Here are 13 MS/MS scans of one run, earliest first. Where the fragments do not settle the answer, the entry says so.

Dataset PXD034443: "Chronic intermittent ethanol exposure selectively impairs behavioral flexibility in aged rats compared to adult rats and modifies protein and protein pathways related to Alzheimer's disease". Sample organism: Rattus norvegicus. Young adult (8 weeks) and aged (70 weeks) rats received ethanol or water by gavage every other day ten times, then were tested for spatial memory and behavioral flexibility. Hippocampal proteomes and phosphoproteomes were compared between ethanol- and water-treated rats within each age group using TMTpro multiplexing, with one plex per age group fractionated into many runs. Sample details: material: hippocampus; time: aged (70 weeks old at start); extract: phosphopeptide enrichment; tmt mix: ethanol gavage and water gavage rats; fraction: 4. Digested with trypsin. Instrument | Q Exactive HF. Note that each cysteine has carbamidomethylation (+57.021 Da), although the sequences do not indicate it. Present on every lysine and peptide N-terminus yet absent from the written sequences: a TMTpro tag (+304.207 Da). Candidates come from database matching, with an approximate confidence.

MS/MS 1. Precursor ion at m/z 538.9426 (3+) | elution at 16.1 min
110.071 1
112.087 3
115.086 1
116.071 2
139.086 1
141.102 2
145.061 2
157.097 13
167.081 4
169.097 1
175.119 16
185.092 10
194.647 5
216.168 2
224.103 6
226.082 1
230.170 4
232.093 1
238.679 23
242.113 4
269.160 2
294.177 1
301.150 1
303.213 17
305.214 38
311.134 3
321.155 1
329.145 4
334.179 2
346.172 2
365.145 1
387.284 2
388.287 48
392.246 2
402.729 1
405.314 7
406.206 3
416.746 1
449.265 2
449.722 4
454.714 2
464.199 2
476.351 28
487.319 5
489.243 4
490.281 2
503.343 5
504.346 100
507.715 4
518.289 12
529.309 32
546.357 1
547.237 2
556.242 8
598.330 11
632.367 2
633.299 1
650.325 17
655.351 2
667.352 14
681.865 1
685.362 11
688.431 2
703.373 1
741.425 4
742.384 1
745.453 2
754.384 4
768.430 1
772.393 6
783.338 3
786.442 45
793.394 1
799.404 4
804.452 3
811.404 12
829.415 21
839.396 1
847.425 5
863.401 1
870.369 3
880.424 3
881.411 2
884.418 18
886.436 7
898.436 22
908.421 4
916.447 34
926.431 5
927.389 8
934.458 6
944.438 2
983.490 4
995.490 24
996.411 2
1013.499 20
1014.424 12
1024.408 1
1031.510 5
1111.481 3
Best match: SHS(+79.97)SSFFK
Assignment confidence: 0.60
Next best: SHSSS(+79.97)FFK [0.20]; SHSS(+79.97)SFFK [0.05]
Too few site-determining ions to place the modification firmly.
Organism: Rattus norvegicus
Fragment annotation for the first candidate: {"745.453": "y_3", "416.746": "y_4++", "392.246": "b_1", "529.309": "b_2", "783.338": "b_4", "870.369": "b_5", "598.330": "b_3-H3PO4", "685.362": "b_4-H3PO4", "772.393": "b_5-H3PO4", "110.071": "immonium H", "305.214": "whole tag"}

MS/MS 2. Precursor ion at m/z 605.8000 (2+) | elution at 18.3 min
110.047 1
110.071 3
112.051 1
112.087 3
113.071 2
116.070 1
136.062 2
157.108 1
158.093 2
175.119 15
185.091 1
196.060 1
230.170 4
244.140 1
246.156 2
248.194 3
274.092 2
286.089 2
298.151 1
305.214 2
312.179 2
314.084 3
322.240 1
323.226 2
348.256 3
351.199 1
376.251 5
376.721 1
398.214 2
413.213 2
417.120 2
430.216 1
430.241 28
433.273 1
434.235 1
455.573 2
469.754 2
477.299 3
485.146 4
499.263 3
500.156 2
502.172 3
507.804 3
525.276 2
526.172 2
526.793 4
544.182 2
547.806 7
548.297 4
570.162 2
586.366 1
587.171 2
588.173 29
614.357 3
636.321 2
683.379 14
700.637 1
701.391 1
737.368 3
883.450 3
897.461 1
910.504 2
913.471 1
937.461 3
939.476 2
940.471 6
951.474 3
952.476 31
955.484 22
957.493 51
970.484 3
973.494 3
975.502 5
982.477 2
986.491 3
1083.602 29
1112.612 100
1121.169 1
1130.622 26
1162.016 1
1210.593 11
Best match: ATHS(+79.97)PSAR
Assignment confidence: 0.99
Share of listed intensity explained: 21%; Organism: Rattus norvegicus
Fragment annotation: {"175.119": "y_1", "246.156": "y_2", "430.241": "y_4", "376.251": "b_1", "477.299": "b_2", "614.357": "b_3", "157.108": "y_1-H2O", "158.093": "y_1-NH3", "413.213": "y_4-NH3", "499.263": "y_5-H3PO4", "636.321": "y_6-H3PO4", "737.368": "y_7-H3PO4", "683.379": "b_4-H3PO4", "434.235": "b_6-H3PO4++", "469.754": "b_7-H3PO4++", "348.256": "a_1", "586.366": "a_3", "1210.593": "p", "110.071": "immonium H", "112.087": "immonium R-NH3", "305.214": "whole tag"}

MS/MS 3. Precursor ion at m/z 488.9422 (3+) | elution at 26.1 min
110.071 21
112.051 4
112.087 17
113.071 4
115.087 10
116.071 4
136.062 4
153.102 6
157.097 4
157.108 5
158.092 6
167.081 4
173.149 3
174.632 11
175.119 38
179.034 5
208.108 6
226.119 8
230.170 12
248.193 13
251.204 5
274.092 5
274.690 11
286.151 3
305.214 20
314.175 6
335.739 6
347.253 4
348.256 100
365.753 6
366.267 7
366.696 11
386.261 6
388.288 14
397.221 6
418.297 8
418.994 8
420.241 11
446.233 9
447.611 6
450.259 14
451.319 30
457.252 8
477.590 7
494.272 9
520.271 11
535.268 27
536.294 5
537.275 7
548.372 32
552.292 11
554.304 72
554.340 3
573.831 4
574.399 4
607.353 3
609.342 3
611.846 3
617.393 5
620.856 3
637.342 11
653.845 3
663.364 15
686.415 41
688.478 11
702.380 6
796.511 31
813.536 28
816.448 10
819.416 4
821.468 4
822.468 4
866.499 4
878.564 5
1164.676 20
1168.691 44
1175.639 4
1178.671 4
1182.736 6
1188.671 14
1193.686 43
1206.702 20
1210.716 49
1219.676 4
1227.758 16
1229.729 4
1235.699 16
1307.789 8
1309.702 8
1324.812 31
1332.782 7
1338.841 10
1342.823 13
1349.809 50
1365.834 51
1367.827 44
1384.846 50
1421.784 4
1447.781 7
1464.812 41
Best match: LRRT(+79.97)PPGQR
Assignment confidence: 0.90
Share of listed intensity explained: 19%; Organism: Rattus norvegicus
Fragment annotation: {"175.119": "y_1", "457.252": "y_4", "554.304": "y_5", "418.297": "b_1", "574.399": "b_2", "365.753": "b_3++", "157.108": "y_1-H2O", "158.092": "y_1-NH3", "286.151": "y_2-NH3", "537.275": "y_5-NH3", "637.342": "y_6-H3PO4", "397.221": "y_7-H3PO4++", "813.536": "b_4-H3PO4", "1464.812": "p", "112.087": "immonium R-NH3", "305.214": "whole tag"}

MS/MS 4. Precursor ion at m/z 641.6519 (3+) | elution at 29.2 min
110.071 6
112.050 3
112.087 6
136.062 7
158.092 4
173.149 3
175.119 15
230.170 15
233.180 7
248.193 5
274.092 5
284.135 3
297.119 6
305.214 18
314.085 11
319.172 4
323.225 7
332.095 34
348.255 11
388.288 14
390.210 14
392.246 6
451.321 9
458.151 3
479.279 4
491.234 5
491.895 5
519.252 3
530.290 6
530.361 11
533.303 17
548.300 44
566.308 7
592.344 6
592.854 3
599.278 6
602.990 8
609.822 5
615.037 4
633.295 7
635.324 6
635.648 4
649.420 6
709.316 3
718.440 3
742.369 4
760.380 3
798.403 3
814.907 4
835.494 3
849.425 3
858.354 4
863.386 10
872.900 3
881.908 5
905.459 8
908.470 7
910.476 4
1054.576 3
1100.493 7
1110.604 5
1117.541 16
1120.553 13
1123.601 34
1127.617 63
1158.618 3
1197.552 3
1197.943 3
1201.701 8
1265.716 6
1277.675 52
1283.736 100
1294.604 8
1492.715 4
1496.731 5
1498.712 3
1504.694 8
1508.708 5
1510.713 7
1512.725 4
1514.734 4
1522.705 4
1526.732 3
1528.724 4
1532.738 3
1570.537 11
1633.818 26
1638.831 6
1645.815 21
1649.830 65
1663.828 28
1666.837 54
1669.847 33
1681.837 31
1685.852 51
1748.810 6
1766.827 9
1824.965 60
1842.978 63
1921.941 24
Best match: SSS(+79.97)PDKNEAGSR
Assignment confidence: 0.90
Share of listed intensity explained: 16%; Organism: Rattus norvegicus
Fragment annotation: {"175.119": "y_1", "319.172": "y_3", "390.210": "y_4", "519.252": "y_5", "633.295": "y_6", "533.303": "y_7++", "1277.675": "y_9", "392.246": "b_1", "479.279": "b_2", "858.354": "b_5", "158.092": "y_1-NH3", "548.300": "b_3-H3PO4", "760.380": "b_5-H3PO4", "635.648": "p-H2O+++", "112.087": "immonium R-NH3", "305.214": "whole tag"}

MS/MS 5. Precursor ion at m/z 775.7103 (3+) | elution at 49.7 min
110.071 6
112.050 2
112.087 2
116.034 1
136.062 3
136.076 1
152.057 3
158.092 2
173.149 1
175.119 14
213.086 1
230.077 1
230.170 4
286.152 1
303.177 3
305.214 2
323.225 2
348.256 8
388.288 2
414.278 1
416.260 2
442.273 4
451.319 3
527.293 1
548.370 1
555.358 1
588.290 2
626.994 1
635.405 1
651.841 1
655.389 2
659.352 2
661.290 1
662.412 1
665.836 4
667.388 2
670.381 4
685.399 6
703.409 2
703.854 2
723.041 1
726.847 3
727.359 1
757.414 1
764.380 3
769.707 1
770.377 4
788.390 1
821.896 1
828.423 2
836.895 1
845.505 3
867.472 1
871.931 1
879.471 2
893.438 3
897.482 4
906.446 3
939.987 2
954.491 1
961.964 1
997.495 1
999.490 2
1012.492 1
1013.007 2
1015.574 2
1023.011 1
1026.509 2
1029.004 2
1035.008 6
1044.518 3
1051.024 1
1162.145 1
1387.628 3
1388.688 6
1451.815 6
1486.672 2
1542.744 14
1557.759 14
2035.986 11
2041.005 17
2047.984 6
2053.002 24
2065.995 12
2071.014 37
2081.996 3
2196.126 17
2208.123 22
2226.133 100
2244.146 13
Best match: HLDSSSNERPDISS(+79.97)IQR
Assignment confidence: 0.85
Next best: HLDSSSNERPDIS(+79.97)SIQR [0.15]
Too few site-determining ions to place the modification firmly.
Share of listed intensity explained: 21%; Organism: Rattus norvegicus
Fragment annotation for the first candidate: {"175.119": "y_1", "303.177": "y_2", "416.260": "y_3", "442.273": "b_1", "555.358": "b_2", "670.381": "b_3", "757.414": "b_4", "665.836": "b_9++", "1542.744": "b_11", "828.423": "b_12++", "871.931": "b_13++", "158.092": "y_1-NH3", "286.152": "y_2-NH3", "685.399": "y_6-H3PO4", "897.482": "y_8-H3PO4", "527.293": "y_9-H3PO4++", "1557.759": "y_14-H3PO4", "836.895": "y_15-H3PO4++", "893.438": "y_16-H3PO4++", "906.446": "b_14-H3PO4++", "414.278": "a_1", "769.707": "p-H2O+++", "110.071": "immonium H", "112.087": "immonium R-NH3", "305.214": "whole tag"}

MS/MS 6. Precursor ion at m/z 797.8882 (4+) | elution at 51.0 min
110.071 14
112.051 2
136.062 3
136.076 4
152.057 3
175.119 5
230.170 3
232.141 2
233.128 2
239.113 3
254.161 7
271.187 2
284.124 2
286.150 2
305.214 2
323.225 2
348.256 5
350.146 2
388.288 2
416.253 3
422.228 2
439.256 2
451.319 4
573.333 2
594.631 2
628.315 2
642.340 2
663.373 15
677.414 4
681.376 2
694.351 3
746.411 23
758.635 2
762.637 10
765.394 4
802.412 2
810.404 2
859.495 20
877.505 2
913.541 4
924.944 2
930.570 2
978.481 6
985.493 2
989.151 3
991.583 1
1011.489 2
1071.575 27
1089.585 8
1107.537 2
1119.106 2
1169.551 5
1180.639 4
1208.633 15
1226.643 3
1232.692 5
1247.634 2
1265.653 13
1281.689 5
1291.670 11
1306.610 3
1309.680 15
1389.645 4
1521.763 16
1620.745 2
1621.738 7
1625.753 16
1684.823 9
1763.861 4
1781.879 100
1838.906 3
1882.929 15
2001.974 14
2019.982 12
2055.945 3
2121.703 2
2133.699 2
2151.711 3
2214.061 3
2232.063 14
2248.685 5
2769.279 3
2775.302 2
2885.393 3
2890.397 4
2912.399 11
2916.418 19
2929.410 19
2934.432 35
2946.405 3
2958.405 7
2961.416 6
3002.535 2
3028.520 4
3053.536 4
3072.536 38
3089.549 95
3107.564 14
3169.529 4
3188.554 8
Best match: RSDTLPDHT(+79.97)PYCESSQPRPEK
Assignment confidence: 0.90
Next best: RSDT(+79.97)LPDHTPYCESSQPRPEK [0.05]
Too few site-determining ions to place the modification firmly.
Share of listed intensity explained: 40%; Organism: Rattus norvegicus
Fragment annotation for the first candidate: {"451.319": "y_1", "677.414": "y_3", "930.570": "y_5", "573.333": "y_7++", "1232.692": "y_8", "681.376": "y_9++", "1521.763": "y_10", "1684.823": "y_11", "1781.879": "y_12", "594.631": "y_12+++", "663.373": "b_3", "877.505": "b_5", "439.256": "b_5++", "1089.585": "b_7", "1226.643": "b_8", "913.541": "y_5-NH3", "1763.861": "y_12-H2O", "2001.974": "y_14-H3PO4", "2214.061": "y_16-H3PO4", "1107.537": "y_16-H3PO4++", "746.411": "b_4-H2O", "859.495": "b_5-H2O", "1071.575": "b_7-H2O", "1208.633": "b_8-H2O", "1309.680": "b_9-H3PO4", "1389.645": "b_9-H2O", "350.146": "int. PDH", "110.071": "immonium H", "136.076": "immonium Y", "305.214": "whole tag"}

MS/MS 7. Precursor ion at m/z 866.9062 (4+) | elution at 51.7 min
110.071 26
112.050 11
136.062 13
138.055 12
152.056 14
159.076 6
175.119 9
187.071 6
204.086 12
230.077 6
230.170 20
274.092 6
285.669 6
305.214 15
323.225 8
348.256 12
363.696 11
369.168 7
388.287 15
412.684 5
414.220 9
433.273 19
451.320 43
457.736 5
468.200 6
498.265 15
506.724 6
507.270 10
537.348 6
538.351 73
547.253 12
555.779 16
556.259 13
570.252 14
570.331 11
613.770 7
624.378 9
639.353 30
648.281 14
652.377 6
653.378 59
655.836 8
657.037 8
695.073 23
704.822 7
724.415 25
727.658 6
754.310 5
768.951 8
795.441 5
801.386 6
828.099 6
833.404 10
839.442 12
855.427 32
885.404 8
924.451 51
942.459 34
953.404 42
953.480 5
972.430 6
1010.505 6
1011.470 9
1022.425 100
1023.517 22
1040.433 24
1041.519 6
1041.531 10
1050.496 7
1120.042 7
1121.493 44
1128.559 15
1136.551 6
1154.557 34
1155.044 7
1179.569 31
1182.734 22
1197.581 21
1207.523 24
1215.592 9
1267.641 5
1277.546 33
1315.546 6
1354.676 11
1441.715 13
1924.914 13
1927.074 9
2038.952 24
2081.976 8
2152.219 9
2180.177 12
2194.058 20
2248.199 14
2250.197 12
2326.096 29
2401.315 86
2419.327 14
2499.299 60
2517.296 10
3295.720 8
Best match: QHS(+79.97)SESVSSINSATSHSSIGSGNDADSK
Assignment confidence: 0.98
Share of listed intensity explained: 52%; Organism: Rattus norvegicus
Fragment annotation: {"451.320": "y_1", "538.351": "y_2", "653.378": "y_3", "724.415": "y_4", "839.442": "y_5", "953.480": "y_6", "1010.505": "y_7", "1154.557": "y_9", "1267.641": "y_10", "1354.676": "y_11", "1441.715": "y_12", "833.404": "y_14++", "1924.914": "y_17", "2038.952": "y_18", "1120.042": "y_20++", "2326.096": "y_21", "433.273": "b_1", "570.331": "b_2", "285.669": "b_2++", "369.168": "b_3++", "412.684": "b_4++", "953.404": "b_5", "1040.433": "b_6", "570.252": "b_7++", "613.770": "b_8++", "1136.551": "y_9-H2O", "1155.044": "y_21-NH3++", "639.353": "b_3-H3PO4", "363.696": "b_4-H3PO4++", "855.427": "b_5-H3PO4", "468.200": "b_5-H2O++", "942.459": "b_6-H3PO4", "1022.425": "b_6-H2O", "1041.531": "b_7-H3PO4", "1121.493": "b_7-H2O", "1128.559": "b_8-H3PO4", "1215.592": "b_9-H3PO4", "648.281": "b_9-H2O++", "704.822": "b_10-H2O++", "1050.496": "b_18-H3PO4++", "159.076": "int. SA", "187.071": "int. DA", "230.077": "int. ND", "110.071": "immonium H", "305.214": "whole tag"}

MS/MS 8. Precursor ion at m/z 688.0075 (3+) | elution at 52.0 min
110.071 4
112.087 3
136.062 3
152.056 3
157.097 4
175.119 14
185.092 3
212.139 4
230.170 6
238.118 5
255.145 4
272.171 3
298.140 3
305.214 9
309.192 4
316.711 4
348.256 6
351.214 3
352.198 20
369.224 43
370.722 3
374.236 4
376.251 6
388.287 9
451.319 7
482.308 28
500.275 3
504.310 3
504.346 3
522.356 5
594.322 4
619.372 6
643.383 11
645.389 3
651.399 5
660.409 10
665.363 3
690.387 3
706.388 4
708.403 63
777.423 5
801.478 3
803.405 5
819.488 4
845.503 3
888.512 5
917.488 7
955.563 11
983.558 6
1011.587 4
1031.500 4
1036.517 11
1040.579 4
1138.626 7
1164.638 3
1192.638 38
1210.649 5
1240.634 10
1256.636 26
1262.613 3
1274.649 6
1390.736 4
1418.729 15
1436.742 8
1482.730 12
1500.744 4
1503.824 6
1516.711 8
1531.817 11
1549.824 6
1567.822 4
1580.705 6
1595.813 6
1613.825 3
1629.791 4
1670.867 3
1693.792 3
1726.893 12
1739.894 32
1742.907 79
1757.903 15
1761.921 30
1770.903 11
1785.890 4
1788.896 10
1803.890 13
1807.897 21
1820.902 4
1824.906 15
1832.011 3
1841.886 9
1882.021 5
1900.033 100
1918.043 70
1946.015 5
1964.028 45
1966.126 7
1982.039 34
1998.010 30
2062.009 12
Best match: AQRPPEGM(+15.99)S(+79.97)PELPPR
Assignment confidence: 0.99
Share of listed intensity explained: 29%
Fragment annotation: {"175.119": "y_1", "272.171": "y_2", "369.224": "y_3", "482.308": "y_4", "708.403": "y_6", "376.251": "b_1", "504.310": "b_2", "660.409": "b_3", "983.558": "b_6", "1040.579": "b_7", "1580.705": "b_11", "1693.792": "b_12", "255.145": "y_2-NH3", "351.214": "y_3-H2O", "352.198": "y_3-NH3", "690.387": "y_6-H2O", "777.423": "y_7-H3PO4", "643.383": "b_3-NH3", "370.722": "b_4-NH3++", "1256.636": "b_9-H3PO4", "1482.730": "b_11-H3PO4", "1516.711": "b_11-CH4SO", "1595.813": "b_12-H3PO4", "1629.791": "b_12-CH4SO", "348.256": "a_1", "955.563": "a_6", "2062.009": "p", "112.087": "immonium R-NH3", "305.214": "whole tag"}

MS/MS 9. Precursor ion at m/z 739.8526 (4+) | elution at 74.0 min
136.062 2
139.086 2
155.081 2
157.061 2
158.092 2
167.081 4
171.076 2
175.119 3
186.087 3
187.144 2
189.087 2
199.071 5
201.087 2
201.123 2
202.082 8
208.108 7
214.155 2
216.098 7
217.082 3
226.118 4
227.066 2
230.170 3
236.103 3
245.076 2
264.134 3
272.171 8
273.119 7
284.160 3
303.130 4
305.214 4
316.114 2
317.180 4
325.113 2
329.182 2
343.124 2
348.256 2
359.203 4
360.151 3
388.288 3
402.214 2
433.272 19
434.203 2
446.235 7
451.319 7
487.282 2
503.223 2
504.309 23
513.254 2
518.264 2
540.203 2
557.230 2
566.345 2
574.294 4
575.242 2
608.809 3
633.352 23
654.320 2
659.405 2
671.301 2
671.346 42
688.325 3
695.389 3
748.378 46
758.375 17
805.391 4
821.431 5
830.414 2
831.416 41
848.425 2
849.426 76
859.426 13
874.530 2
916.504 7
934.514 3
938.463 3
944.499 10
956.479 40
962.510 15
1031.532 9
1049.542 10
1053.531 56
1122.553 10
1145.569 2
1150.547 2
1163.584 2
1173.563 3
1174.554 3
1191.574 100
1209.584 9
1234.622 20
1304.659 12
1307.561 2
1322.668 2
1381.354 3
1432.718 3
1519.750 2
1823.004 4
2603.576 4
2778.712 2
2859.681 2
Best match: QAEDTISNASSQLSS(+79.97)PPTSPQSSPR
Assignment confidence: 0.95
Share of listed intensity explained: 72%; Organism: Rattus norvegicus
Fragment annotation: {"175.119": "y_1", "272.171": "y_2", "359.203": "y_3", "446.235": "y_4", "574.294": "y_5", "671.346": "y_6", "758.375": "y_7", "859.426": "y_8", "956.479": "y_9", "1053.531": "y_10", "1307.561": "y_12", "433.272": "b_1", "504.309": "b_2", "633.352": "b_3", "748.378": "b_4", "849.426": "b_5", "962.510": "b_6", "1049.542": "b_7", "1163.584": "b_8", "1234.622": "b_9", "158.092": "y_1-NH3", "654.320": "y_6-NH3", "938.463": "y_9-H2O", "518.264": "y_10-H2O++", "1122.553": "y_11-H3PO4", "1209.584": "y_12-H3PO4", "1322.668": "y_13-H3PO4", "848.425": "y_17-H3PO4++", "487.282": "b_2-NH3", "831.416": "b_5-H2O", "944.499": "b_6-H2O", "1031.532": "b_7-H2O", "1145.569": "b_8-H2O", "821.431": "a_5", "934.514": "a_6", "171.076": "int. TS-H2O", "186.087": "int. NA", "189.087": "int. TS", "199.071": "int. DT-H2O", "201.087": "int. AE", "201.123": "int. IS", "202.082": "int. SN", "216.098": "int. SQ", "217.082": "int. DT", "226.118": "int. PQ", "227.066": "int. ED-H2O", "245.076": "int. ED", "273.119": "int. SNA", "303.130": "int. SSQ", "316.114": "int. AED", "329.182": "int. SQL", "360.151": "int. SNAS", "305.214": "whole tag"}

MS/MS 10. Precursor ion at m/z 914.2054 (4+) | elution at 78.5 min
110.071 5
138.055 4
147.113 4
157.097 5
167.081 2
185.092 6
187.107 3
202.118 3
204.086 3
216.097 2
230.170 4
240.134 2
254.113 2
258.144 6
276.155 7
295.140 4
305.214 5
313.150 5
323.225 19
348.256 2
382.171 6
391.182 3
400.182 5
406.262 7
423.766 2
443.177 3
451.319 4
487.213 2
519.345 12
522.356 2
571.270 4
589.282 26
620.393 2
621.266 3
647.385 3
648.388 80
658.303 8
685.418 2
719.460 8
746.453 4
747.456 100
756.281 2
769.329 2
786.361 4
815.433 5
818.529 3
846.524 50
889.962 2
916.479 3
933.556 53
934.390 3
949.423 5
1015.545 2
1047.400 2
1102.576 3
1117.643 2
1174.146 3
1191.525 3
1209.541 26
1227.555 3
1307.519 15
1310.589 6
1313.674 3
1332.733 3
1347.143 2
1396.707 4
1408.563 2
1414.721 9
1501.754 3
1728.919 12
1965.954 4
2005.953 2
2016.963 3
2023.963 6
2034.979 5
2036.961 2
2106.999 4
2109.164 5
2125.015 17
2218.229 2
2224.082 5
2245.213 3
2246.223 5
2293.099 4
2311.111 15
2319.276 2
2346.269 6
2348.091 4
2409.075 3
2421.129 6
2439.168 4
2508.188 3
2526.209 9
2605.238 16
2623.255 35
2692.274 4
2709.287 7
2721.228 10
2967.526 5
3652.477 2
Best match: TLEVVSPSQSVTGSAGHTPYYQS(+79.97)PTDEK
Assignment confidence: 0.50
Next best: TLEVVSPSQSVTGSAGHT(+79.97)PYYQSPTDEK [0.25]; TLEVVSPSQSVTGS(+79.97)AGHTPYYQSPTDEK [0.05]
Too few site-determining ions to place the modification firmly.
Fragment annotation for the first candidate: {"451.319": "y_1", "2409.075": "y_19", "2721.228": "y_22", "406.262": "b_1", "519.345": "b_2", "648.388": "b_3", "747.456": "b_4", "846.524": "b_5", "933.556": "b_6", "1117.643": "b_8", "1332.733": "b_10", "2023.963": "y_16-H3PO4", "2125.015": "y_17-H3PO4", "2224.082": "y_18-H3PO4", "2311.111": "y_19-H3PO4", "2439.168": "y_20-H3PO4", "2526.209": "y_21-H3PO4", "2623.255": "y_22-H3PO4", "620.393": "a_3", "719.460": "a_4", "818.529": "a_5", "157.097": "int. SP-CO", "167.081": "int. SP-H2O", "185.092": "int. SP", "187.107": "int. VS", "216.097": "int. SQ", "240.134": "int. VTG-H2O", "258.144": "int. VTG", "295.140": "int. PSQ-H2O", "313.150": "int. PSQ", "400.182": "int. SPSQ", "443.177": "int. PTDE", "110.071": "immonium H", "305.214": "whole tag"}

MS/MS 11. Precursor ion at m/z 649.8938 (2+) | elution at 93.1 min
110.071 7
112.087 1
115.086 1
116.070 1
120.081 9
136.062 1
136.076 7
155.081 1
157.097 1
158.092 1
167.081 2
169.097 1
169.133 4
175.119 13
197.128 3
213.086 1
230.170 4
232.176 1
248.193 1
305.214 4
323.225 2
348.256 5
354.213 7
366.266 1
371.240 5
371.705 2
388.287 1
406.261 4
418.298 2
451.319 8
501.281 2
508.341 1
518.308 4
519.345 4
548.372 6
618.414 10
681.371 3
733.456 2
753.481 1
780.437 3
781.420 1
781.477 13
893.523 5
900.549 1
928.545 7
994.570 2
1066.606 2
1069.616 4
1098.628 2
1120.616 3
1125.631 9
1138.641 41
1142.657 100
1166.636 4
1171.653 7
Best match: TIVVLT(+79.97)LR
Assignment confidence: 0.90
Share of listed intensity explained: 15%; Organism: Rattus norvegicus
Fragment annotation: {"175.119": "y_1", "681.371": "y_5", "780.437": "y_6", "893.523": "y_7", "406.261": "b_1", "519.345": "b_2", "618.414": "b_3", "158.092": "y_1-NH3", "371.240": "y_3-H3PO4", "112.087": "immonium R-NH3", "305.214": "whole tag"}

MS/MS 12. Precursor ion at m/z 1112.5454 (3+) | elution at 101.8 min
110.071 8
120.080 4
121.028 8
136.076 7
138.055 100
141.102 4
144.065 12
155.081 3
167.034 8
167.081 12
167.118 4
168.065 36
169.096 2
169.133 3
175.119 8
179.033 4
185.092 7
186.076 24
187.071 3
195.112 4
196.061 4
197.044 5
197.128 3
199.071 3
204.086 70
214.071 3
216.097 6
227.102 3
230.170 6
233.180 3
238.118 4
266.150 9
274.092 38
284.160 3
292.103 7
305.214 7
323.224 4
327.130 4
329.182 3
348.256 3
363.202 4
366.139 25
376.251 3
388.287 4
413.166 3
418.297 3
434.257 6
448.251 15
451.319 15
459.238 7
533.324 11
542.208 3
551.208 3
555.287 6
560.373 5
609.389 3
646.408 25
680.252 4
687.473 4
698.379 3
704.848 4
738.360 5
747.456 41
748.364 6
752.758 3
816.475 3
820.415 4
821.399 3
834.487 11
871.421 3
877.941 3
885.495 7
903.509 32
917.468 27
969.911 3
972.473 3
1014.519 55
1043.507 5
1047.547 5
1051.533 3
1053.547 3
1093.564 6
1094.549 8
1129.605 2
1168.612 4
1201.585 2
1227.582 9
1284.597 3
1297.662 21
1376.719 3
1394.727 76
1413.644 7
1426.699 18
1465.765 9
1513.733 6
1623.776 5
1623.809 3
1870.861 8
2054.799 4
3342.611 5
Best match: EVLTSS(+79.97)PEGEESQLAPSVPPPGTVDSVSR
Assignment confidence: 0.98
Share of listed intensity explained: 42%; Organism: Rattus norvegicus
Fragment annotation: {"175.119": "y_1", "448.251": "y_4", "820.415": "y_8", "917.468": "y_9", "459.238": "y_9++", "1014.519": "y_10", "1297.662": "y_13", "1394.727": "y_14", "1465.765": "y_15", "434.257": "b_1", "533.324": "b_2", "646.408": "b_3", "747.456": "b_4", "834.487": "b_5", "1227.582": "b_8", "1284.597": "b_9", "1413.644": "b_10", "1870.861": "b_14", "1093.564": "y_11-H2O", "1094.549": "y_11-NH3", "1376.719": "y_14-H2O", "816.475": "b_5-H2O", "903.509": "b_6-H3PO4", "1129.605": "b_8-H3PO4", "266.150": "int. PSV-H2O", "284.160": "int. PSV", "329.182": "int. SQL", "413.166": "int. PEGE", "542.208": "int. PEGEE", "305.214": "whole tag"}

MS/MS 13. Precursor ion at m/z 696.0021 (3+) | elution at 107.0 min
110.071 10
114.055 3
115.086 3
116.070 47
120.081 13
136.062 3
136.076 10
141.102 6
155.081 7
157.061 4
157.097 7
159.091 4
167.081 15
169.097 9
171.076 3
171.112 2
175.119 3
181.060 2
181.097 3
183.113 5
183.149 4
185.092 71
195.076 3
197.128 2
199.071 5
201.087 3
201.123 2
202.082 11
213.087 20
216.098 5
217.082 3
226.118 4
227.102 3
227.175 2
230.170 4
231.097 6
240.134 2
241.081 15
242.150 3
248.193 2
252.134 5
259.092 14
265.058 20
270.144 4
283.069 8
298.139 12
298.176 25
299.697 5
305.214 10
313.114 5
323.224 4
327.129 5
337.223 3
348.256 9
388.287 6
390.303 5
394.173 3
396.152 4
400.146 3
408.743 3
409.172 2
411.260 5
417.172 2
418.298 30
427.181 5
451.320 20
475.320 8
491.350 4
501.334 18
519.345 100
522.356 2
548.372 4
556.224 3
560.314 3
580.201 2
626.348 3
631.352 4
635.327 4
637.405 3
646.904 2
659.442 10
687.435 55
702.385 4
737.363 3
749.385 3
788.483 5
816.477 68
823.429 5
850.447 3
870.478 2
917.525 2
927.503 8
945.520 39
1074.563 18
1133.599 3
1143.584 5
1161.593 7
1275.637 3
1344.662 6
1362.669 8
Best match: LTPAEEESNSSQLLS(+79.97)P
Assignment confidence: 0.99
Share of listed intensity explained: 73%; Organism: Rattus norvegicus
Fragment annotation: {"116.070": "y_1", "283.069": "y_2", "396.152": "y_3", "418.298": "b_1", "519.345": "b_2", "687.435": "b_4", "816.477": "b_5", "945.520": "b_6", "1074.563": "b_7", "1161.593": "b_8", "1275.637": "b_9", "1362.669": "b_10", "185.092": "y_2-H3PO4", "265.058": "y_2-H2O", "298.176": "y_3-H3PO4", "411.260": "y_4-H3PO4", "626.348": "y_6-H3PO4", "501.334": "b_2-H2O", "927.503": "b_6-H2O", "1143.584": "b_8-H2O", "1344.662": "b_10-H2O", "390.303": "a_1", "491.350": "a_2", "659.442": "a_4", "788.483": "a_5", "917.525": "a_6", "1133.599": "a_8", "141.102": "int. PA-CO", "169.097": "int. PA", "199.071": "int. ES-H2O", "201.087": "int. AE", "202.082": "int. SN", "216.098": "int. SQ", "217.082": "int. ES", "227.175": "int. LL", "231.097": "int. EE-CO", "241.081": "int. EE-H2O", "242.150": "int. QL", "252.134": "int. TPA-H2O", "259.092": "int. EE", "270.144": "int. TPA", "298.139": "int. PAE", "394.173": "int. LLS(+79.97)", "417.172": "int. NSSQ", "427.181": "int. PAEE", "556.224": "int. PAEEE", "305.214": "whole tag"}